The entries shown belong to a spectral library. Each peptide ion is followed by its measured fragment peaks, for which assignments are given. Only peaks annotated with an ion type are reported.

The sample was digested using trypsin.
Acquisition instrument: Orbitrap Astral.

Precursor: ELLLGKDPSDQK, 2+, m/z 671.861
-----
129.10|20 y1-H2O
147.11|27 y1
215.14|57 a2
243.13|100 b2
258.14|39 y2-NH3
275.17|25 y2
356.22|43 b3
574.28|69 y5
689.31|19 y6
769.44|24 b7
874.43|58 y8
987.51|43 y9
-----
Reliability: 99%

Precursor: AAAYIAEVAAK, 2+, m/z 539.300
-----
115.09|48 a2
129.10|27 y1-H2O
136.08|57 imm. Y
143.08|100 b2
207.11|33 int(AY-CO)
214.12|66 b3
235.11|19 int(AY)
289.19|27 y3
388.26|16 y4
517.30|17 y5
588.33|58 y6
701.42|30 y7
-----
Reliability: 99%